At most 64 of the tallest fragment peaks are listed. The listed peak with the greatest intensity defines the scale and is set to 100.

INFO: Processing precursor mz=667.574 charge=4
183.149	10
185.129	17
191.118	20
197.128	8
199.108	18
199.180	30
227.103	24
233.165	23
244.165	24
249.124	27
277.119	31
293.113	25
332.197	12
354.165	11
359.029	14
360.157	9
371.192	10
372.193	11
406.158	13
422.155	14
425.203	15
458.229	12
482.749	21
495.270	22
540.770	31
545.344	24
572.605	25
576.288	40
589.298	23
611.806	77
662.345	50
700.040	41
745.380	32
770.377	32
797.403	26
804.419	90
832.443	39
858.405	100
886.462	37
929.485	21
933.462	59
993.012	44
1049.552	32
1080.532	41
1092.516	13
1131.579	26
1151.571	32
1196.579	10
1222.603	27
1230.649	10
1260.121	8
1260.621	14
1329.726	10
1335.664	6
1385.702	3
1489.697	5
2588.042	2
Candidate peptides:
1) QEIAFYSLPEFEEWKSSTPNHK (90%)
PTMs: none | Formula: C123H175N29O38 | Calculated monoisotopic mass: 2666.2653 Da | Cleavages seen: 6 of 21 | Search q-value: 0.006 | Neutral mass: 2666.267 Da | Stretches of unproven order: Q1-I3, A4-F5, Y6-L8, P9-E10, F11-K15, S16-T18, P19-K22
Marked peaks: 495.270 = y4+ | 770.377 = y7+ | 1489.697 = y12+ | 858.405 = y14++ | 572.605 = y14+++ | 371.192 = b3+ | 589.298 = b5+ | 1196.579 = y10-NH3+ | 354.165 = b3-NH3+ | 425.203 = b4-NH3+

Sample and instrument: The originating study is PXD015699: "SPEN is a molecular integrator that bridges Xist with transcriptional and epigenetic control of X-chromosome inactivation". Origin (species): Mus musculus. The protease here was trypsin. Peptides were fragmented with HCD and the spectra were recorded on Q Exactive HF-X.